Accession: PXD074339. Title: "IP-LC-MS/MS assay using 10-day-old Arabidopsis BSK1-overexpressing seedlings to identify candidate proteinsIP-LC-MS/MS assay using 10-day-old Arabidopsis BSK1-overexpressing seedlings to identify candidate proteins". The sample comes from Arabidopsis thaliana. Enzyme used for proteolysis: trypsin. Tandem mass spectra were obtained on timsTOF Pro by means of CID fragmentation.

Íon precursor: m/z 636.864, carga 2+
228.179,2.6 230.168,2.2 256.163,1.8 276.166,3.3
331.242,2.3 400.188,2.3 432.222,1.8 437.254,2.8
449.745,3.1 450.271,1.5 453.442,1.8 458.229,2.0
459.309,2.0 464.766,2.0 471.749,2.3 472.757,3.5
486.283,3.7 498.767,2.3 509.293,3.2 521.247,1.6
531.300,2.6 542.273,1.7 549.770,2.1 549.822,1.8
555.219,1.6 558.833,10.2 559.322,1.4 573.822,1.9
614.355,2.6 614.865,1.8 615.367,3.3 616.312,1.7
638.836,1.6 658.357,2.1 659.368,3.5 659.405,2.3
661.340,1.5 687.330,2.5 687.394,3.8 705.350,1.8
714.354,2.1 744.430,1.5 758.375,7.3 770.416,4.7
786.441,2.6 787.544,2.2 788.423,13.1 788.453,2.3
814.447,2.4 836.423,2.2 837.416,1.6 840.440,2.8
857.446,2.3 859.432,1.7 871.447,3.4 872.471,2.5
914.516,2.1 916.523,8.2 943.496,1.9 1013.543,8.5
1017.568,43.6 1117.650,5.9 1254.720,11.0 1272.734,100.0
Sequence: [Carbamidomethyl]-VVTKEEAQAIK (0.60) or other (0.40)
Precursor neutral mass: 1271.713 Da
Labelled peaks: 256.163: b2, 331.242: y3, 400.188: int(EAQA), 449.745: y8-18(2+), 458.229: int(KEEA), 471.749: b8(2+), 498.767: b9-17(2+), 509.293: y9(2+), 549.822: y10-18(2+), 614.355: b5, 659.368: y6, 770.416: y7-18, 786.441: a7, 788.423: y7, 814.447: b7, 916.523: y8, 1013.543: b9, 1017.568: y9, 1272.734: p